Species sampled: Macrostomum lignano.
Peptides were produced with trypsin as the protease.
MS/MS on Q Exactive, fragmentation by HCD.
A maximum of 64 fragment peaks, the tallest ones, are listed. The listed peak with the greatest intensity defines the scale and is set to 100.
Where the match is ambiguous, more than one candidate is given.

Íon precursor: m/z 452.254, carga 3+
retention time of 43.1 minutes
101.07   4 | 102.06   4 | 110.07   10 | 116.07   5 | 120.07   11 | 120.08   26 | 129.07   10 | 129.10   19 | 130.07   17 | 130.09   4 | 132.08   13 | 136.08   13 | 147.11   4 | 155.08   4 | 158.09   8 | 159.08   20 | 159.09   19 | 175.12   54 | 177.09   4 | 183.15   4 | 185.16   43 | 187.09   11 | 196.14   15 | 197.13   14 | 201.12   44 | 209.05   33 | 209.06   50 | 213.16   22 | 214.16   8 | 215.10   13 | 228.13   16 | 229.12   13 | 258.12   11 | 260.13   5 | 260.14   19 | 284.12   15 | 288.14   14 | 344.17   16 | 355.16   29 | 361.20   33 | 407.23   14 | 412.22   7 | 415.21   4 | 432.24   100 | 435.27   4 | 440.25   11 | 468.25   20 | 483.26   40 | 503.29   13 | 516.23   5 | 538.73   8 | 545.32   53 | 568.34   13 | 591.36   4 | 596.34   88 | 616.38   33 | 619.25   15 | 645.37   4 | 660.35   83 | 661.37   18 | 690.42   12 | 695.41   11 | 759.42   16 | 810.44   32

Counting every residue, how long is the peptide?
Its length is 12 residues.

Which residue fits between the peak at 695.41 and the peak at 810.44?
That is a gap of 115.03, so it matches aspartate (D) (residue mass 115.03).

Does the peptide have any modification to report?
None to report.

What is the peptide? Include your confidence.
* KPGEALVDIAWR (very high)

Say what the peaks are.
E immonium 102.06
internal-PG 155.08
y1-NH3 158.09
W immonium 159.09
y1 175.12
internal-LV-CO 185.16
internal-DI-CO 201.12
internal-LV 213.16
internal-VD 215.10
internal-DI 229.12
internal-AW 258.12
internal-PGE 284.12
y2-NH3 344.17
internal-PGEA 355.16
y2 361.20
b4 412.22
y3-NH3 415.21
y3 432.24
internal-PGEAL 468.25
b5 483.26
y4 545.32
a6 568.34
b6 596.34
y5 660.35
b7 695.41
y6 759.42
b8 810.44

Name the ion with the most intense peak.
mz=432.24; ion=y3; description=the last 3 residues (AWR), charge 1+

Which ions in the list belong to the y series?
y1, y2, y3, y4, y5 and y6.

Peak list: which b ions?
b4, b5, b6, b7 and b8.